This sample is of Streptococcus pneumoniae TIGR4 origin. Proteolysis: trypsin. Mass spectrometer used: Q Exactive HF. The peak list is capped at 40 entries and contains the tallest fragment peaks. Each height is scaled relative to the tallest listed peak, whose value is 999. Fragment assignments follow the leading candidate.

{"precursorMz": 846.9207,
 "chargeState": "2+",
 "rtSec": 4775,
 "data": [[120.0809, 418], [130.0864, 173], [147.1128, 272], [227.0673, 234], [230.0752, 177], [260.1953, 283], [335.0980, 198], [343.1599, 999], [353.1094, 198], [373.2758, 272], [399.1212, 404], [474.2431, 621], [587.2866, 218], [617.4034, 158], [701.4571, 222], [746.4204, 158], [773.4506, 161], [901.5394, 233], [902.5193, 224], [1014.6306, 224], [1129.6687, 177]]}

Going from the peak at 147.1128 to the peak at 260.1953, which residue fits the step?
Measured gap 113.0825 versus residue mass 113.0841: a match to leucine or isoleucine (L/I).

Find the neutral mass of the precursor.
The value is 1691.827 Da, the product of (m/z − 1.00728) and 2.

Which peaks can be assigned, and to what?
147.11 -> y1 +K | 260.20 -> y2 +I | 373.28 -> y3 +I | 701.46 -> y6 +VQT | 901.54 -> y8 +EA | 1014.63 -> y9 +L | 1129.67 -> y10 +D | 130.09 -> y1-NH3 | 227.07 -> b2-H2O | 399.12 -> b4-H2O | 120.08 -> F immonium

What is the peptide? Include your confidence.
EDGDFDLEAVQTIIK
Est. probability: 0.99

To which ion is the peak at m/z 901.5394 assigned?
The m/z 901.5394 peak is y8, meaning the last 8 residues (EAVQTIIK), charge 1+.

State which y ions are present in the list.
y1, y2, y3, y6, y8, y9 and y10.

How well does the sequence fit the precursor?
The m/z calculates to 846.9200, so the error is +0.9 ppm.

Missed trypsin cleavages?
No site was missed.